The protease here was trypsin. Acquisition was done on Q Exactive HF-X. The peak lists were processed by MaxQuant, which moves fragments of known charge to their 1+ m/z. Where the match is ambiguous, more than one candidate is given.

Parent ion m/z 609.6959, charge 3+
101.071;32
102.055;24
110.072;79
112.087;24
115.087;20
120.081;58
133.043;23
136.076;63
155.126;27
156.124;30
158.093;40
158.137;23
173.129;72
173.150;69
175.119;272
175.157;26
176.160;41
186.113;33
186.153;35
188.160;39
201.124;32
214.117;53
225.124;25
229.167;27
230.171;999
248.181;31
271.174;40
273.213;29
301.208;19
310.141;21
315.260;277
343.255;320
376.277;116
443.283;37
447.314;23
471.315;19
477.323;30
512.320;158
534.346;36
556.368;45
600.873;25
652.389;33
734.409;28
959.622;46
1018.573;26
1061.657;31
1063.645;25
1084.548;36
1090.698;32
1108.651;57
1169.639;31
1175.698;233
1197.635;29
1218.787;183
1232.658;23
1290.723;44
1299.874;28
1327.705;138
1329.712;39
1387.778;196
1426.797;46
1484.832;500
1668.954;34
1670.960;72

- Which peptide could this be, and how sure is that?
  #1 [+229.1629]-IPPDSEK[+229.1629]SNLIR (0.99)

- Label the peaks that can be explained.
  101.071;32 [unknown]
102.055;24 [E immonium]
110.072;79 [unknown]
112.087;24 [R-NH3 immonium]
115.087;20 [unknown]
120.081;58 [unknown]
133.043;23 [unknown]
136.076;63 [unknown]
155.126;27 [unknown]
156.124;30 [unknown]
158.093;40 [y1-NH3]
158.137;23 [unknown]
173.129;72 [unknown]
173.150;69 [unknown]
175.119;272 [y1]
175.157;26 [unknown]
176.160;41 [unknown]
186.113;33 [unknown]
186.153;35 [unknown]
188.160;39 [unknown]
201.124;32 [unknown]
214.117;53 [unknown]
225.124;25 [unknown]
229.167;27 [unknown]
230.171;999 [cleaved tag]
248.181;31 [unknown]
271.174;40 [y2-NH3]
273.213;29 [unknown]
301.208;19 [unknown]
310.141;21 [internal PPD]
315.260;277 [a1]
343.255;320 [b1]
376.277;116 [unknown]
443.283;37 [unknown]
447.314;23 [unknown]
471.315;19 [y6-H2O²⁺]
477.323;30 [unknown]
512.320;158 [unknown]
534.346;36 [unknown]
556.368;45 [unknown]
600.873;25 [unknown]
652.389;33 [b4]
734.409;28 [y11-NH3²⁺]
959.622;46 [y6]
1018.573;26 [unknown]
1061.657;31 [unknown]
1063.645;25 [unknown]
1084.548;36 [unknown]
1090.698;32 [unknown]
1108.651;57 [unknown]
1169.639;31 [unknown]
1175.698;233 [y8]
1197.635;29 [unknown]
1218.787;183 [unknown]
1232.658;23 [unknown]
1290.723;44 [y9]
1299.874;28 [unknown]
1327.705;138 [unknown]
1329.712;39 [unknown]
1387.778;196 [y10]
1426.797;46 [b9]
1484.832;500 [y11]
1668.954;34 [unknown]
1670.960;72 [unknown]

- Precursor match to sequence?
  Using the theoretical m/z of 609.6962, one obtains an error of -0.5 ppm.

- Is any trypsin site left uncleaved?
  Cleavage did not occur after K7; the total is 1.

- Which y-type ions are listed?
  y1, y6, y8, y9, y10 and y11.